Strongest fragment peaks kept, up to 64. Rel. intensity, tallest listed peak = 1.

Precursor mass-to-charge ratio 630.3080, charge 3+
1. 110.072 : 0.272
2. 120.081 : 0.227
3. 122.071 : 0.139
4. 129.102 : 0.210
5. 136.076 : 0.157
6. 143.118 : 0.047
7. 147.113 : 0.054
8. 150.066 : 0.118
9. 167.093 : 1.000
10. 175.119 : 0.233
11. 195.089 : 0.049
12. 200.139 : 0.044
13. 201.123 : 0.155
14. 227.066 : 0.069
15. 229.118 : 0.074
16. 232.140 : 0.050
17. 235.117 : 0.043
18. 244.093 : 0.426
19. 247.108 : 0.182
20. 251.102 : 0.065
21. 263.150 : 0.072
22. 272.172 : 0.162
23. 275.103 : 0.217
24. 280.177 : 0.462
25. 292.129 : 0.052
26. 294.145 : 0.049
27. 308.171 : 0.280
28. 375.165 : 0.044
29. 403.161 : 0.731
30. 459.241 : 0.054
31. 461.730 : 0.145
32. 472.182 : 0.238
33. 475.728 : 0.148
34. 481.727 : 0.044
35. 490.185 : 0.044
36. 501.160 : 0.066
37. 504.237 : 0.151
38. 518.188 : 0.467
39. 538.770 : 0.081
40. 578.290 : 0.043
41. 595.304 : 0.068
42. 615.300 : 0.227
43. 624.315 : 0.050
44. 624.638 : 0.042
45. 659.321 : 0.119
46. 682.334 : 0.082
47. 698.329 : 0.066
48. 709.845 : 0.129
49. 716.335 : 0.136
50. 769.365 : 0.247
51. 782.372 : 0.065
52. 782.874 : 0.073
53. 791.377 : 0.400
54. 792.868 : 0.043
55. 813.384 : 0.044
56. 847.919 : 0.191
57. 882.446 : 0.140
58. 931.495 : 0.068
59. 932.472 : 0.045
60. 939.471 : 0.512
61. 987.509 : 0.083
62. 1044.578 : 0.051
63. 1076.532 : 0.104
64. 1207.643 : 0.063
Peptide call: H(cam)LYTSGPHGLSSC(cam)FLR (prob. 65%) / (cam)-HLYTSGPHGLSSC(cam)FLR (prob. 25%)
Localization is not certain.
Source protein: Fibroblast growth factor 19 (FGF19, O95750); Protein's organism: Homo sapiens
Assignments for the first candidate: 175.119 (y1), 595.304 (y4), 682.334 (y5), 769.365 (y6), 882.446 (y7), 939.471 (y8), 1076.532 (y9), 538.770 (y9++), 709.845 (y13++), 791.377 (y14++), 847.919 (y15++), 308.171 (b2), 659.321 (b5), 716.335 (b6), 813.384 (b7), 475.728 (b8++), 504.237 (b9++), 461.730 (y8-NH3++), 578.290 (y10-H2O++), 782.372 (y14-H2O++), 698.329 (b6-H2O), 167.093 (a1), 280.177 (a2), 624.638 (prec-NH3+++), 195.089 (HG internal), 201.123 (LS internal), 235.117 (PH internal), 110.072 (imm H), 120.081 (imm F), 136.076 (imm Y), 782.874 (y14-H2O++ isotope)

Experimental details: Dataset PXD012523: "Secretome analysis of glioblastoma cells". Biological source: Homo sapiens. Conditions of this sample: strain: LN308 glioblastoma cell line; material: conditioned medium (secretome); medium: serum-free DMEM; extract: ethanol-precipitated proteins, tryptic digest. Digest: trypsin. MS instrument: Q Exactive | fragmentation: HCD.